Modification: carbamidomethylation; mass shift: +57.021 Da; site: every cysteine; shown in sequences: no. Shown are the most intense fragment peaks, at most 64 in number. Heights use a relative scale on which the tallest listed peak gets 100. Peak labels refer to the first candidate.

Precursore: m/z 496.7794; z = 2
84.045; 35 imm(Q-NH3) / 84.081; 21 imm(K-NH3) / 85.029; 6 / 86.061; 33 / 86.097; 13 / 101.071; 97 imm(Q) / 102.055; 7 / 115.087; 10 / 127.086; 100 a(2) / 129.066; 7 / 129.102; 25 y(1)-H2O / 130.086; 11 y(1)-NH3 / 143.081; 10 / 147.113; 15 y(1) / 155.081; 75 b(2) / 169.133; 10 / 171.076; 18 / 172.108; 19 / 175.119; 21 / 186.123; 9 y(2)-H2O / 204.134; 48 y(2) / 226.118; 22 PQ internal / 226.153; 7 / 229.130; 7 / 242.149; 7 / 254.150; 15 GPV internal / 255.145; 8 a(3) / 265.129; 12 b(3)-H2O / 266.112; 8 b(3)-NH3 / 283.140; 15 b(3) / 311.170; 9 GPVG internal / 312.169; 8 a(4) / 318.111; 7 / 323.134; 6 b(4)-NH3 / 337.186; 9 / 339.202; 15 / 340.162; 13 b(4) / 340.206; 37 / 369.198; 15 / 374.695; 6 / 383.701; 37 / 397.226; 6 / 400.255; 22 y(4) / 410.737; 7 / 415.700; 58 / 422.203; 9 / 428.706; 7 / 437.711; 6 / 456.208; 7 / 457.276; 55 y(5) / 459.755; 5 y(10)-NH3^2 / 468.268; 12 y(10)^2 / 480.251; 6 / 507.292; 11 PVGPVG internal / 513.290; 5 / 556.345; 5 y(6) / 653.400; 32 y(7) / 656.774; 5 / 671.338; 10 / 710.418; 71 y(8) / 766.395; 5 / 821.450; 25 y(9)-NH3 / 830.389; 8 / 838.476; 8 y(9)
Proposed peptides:
  GPQGPVGPVGK: confident
Modified residues: none
Theoretical neutral mass: 991.5451 Da
Share of listed intensity explained: 64%
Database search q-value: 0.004
Protein: Collagen alpha-2(I) chain (COL1A2, P02465)
Residues: 962-972
Measured neutral mass: 991.544 Da
Peptide ends: one end was not made by the enzyme
Stretches of unproven order: P8-V9

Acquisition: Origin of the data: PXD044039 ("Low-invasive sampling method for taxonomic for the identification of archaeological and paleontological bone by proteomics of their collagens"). Recorded for this sample: material: bone. Enzyme: trypsin. The spectra were recorded on Q Exactive Plus.